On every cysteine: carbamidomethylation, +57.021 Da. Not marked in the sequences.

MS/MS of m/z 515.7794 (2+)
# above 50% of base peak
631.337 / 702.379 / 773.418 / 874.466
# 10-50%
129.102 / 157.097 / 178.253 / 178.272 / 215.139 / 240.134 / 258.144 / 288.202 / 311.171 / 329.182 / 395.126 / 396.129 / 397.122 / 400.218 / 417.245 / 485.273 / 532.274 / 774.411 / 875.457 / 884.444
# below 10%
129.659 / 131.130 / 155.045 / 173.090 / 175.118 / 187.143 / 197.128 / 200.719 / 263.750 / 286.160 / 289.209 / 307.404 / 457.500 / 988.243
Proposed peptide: [Carbamyl]-LTAAVDELR, 90%
Mods: carbamylation on the N-terminus
Monoisotopic mass: 1029.5455 Da
Precursor mass error: -1.2 ppm
Share of listed intensity explained: 65%
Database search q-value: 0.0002
Protein match: Peroxisomal trans-2-enoyl-CoA reductase (Pecr, Q99MZ7)
Position in protein: 55-63
Protein's organism: Mus musculus
Neutral mass: 1029.544 Da
Order not shown by the fragments: none
Assignments: 129.102 a1, 157.097 b1, 173.090 internal TA, 175.118 y1, 240.134 b2-H2O, 258.144 b2, 288.202 y2, 311.171 b3-H2O, 329.182 b3, 400.218 b4, 417.245 y3, 532.274 y4, 631.337 y5, 702.379 y6, 773.418 y7, 874.466 y8

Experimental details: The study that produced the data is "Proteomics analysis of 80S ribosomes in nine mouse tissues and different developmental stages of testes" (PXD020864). The biological material was derived from Mus musculus. The sample: material: kidney; time: adult; extract: 80S ribosome (monosome) proteins. The protease here was trypsin. Recorded with HCD fragmentation (instrument: Orbitrap Fusion Lumos).